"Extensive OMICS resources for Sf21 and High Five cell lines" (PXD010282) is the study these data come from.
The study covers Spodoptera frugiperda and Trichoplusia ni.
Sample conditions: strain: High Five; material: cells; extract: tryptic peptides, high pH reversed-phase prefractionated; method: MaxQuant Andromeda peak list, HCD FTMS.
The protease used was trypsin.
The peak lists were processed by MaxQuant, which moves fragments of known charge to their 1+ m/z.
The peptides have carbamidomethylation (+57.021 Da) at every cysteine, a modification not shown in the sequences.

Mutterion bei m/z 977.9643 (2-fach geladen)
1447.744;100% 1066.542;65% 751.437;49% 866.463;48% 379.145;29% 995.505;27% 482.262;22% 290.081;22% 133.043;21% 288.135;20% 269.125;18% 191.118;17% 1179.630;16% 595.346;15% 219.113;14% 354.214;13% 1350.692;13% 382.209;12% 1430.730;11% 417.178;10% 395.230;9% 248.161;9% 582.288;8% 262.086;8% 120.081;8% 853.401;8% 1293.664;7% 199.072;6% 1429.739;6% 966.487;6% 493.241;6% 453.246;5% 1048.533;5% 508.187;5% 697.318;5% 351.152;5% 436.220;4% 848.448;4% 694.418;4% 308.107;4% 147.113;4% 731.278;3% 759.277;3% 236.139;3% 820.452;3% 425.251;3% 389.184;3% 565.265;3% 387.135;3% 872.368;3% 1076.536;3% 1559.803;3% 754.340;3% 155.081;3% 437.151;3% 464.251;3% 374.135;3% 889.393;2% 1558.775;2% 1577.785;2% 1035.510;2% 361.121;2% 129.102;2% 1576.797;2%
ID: AFCEPGNIAEN[Deamidated]GVLSFTK
Reliability: 99%
PTMs: deamidation on N11
Molecular formula: C86H131N21O29S
Precursor error: -0.1 ppm
Matched intensity: 85%
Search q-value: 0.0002
Taxon: Trichoplusia ni
Observed mass: 1953.914 Da
Order not fixed by the main ion series: A1-F2
Annotation: 147.113 (y1), 248.161 (y2), 395.230 (y3), 482.262 (y4), 595.346 (y5), 694.418 (y6), 751.437 (y7), 866.463 (y8), 995.505 (y9), 1066.542 (y10), 1179.630 (y11), 1293.664 (y12), 1350.692 (y13), 1447.744 (y14), 1576.797 (y15), 219.113 (b2), 379.145 (b3), 508.187 (b4), 889.393 (b8), 129.102 (y1-H2O), 464.251 (y4-H2O), 848.448 (y8-H2O), 1048.533 (y10-H2O), 1429.739 (y14-H2O), 1430.730 (y14-NH3), 1558.775 (y15-H2O), 759.277 (b7-NH3), 872.368 (b8-NH3), 191.118 (a2), 351.152 (a3), 155.081 (PG internal), 262.086 (CE-CO internal), 269.125 (PGN internal), 290.081 (CE internal), 308.107 (FC internal), 382.209 (PGNI internal), 387.135 (CEP internal), 437.151 (FCE internal), 453.246 (PGNIA internal), 582.288 (PGNIAE internal), 120.081 (immonium F), 133.043 (immonium C(cam))